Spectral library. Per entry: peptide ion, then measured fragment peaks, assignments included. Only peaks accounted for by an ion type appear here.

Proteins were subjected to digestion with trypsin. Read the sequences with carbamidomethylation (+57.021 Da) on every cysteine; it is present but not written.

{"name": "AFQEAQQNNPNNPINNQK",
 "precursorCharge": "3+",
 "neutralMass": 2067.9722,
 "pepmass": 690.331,
 "peak_list": [[191.118,41,"a2"],[212.103,18,"int. NP"],[219.113,10,"b2"],[229.093,5,"int. NN"],[240.098,6,"int. QE-H2O"],[243.109,6,"int. QN"],[258.108,16,"int. QE"],[258.144,6,"y2-NH3"],[275.171,6,"y2"],[276.134,9,"int. FQ"],[311.135,8,"int. QEA-H2O"],[326.145,19,"int. NNP"],[329.144,12,"int. QEA"],[347.171,16,"b3"],[357.151,9,"int. QNN"],[357.201,12,"y6^2+"],[389.215,12,"y3"],[476.215,19,"b4"],[486.231,8,"y4-NH3"],[503.257,34,"y4"],[519.770,22,"y9^2+"],[547.251,14,"b5"],[616.342,10,"y5"],[675.311,8,"b6"],[696.370,12,"y6-NH3"],[713.394,100,"y6"],[827.438,31,"y7"],[941.481,9,"y8"],[1014.435,6,"b9-NH3"],[1021.505,14,"y9-NH3"],[1031.448,7,"b9"],[1038.531,34,"y9"]]}
Conf.: high